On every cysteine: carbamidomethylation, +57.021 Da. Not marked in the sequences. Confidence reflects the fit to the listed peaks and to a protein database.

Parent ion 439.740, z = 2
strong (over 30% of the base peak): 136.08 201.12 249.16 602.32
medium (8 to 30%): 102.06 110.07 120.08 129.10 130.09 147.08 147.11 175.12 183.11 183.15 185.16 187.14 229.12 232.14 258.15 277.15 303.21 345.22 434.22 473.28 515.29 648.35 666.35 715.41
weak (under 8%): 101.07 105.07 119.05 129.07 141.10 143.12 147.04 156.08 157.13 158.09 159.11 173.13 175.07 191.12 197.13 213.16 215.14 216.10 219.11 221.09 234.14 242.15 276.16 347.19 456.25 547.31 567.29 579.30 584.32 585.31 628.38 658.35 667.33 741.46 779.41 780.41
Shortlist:
* YIEQLGR, almost certain
Modifications: none | Formula: C39H63N11O12 | Matched intensity: 43% | Backbone bonds with an ion: 6 of 6 | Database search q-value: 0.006 | Order not fixed by the main ion series: none
Explained peaks: {"Imm-Y": 136.08, "a2": 249.16, "y5": 602.32, "y1": 175.12, "y4": 473.28, "y6": 715.41, "b2": 277.15, "Imm-E": 102.06, "y2": 232.14, "y3": 345.22, "y5-H2O": 584.32, "Imm-Q": 101.07, "y4-NH3": 456.25, "QL internal": 242.15, "y1-NH3": 158.09}

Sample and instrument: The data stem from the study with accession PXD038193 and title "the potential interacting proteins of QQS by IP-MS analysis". Sample source (organism): Arabidopsis thaliana. Sample details: material: anthers; time: flower stage 12-15; genotype: QQS overexpression (35S:QQS-GFP); extract: anti-GFP immunoprecipitation. Enzyme used for proteolysis: trypsin. Instrument: LTQ, HCD.